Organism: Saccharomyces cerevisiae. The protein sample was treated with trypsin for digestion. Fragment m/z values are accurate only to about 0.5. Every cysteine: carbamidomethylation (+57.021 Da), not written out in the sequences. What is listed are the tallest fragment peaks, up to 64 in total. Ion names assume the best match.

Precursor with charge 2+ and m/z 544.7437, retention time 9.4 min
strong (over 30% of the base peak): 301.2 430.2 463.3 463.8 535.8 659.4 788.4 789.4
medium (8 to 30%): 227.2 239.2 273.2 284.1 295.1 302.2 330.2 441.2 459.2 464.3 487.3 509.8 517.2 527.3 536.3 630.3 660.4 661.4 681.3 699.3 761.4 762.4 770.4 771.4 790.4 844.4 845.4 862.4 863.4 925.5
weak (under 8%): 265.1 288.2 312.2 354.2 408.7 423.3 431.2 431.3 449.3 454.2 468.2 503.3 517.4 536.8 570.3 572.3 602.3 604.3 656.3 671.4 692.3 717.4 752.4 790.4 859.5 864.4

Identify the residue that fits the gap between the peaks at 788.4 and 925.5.
The match is histidine (H): gap 137.1, residue mass 137.1.

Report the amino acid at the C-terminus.
A, that is, alanine.

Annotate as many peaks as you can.
463.3 y(8)++, 788.4 y(7), 301.2 b(2), 430.2 b(3), 535.8 precursor-H2O++, 789.4 y(7) 13C, 659.4 y(6), 770.4 y(7)-H2O, 273.2 a(2), 925.5 y(8), 227.2 y(2), 630.3 b(5), 761.4 b(6), 844.4 b(7)-H2O, 660.4 y(6) 13C, 459.2 y(4), 862.4 b(7), 771.4 y(7)-H2O 13C, 330.2 y(6)++, 517.2 b(4), 441.2 y(4)-H2O, 602.3 a(5), 431.2 b(3) 13C, 572.3 y(5)

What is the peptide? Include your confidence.
YHESLMTHA
Probability correct: 0.99

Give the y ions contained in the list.
y2, y4, y5, y6, y7 and y8.

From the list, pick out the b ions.
b2, b3, b4, b5, b6 and b7.

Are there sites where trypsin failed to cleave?
Missed sites: 0.

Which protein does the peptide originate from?
Cysteine proteinase 1, mitochondrial (LAP3, Q01532), residues 391 to 399.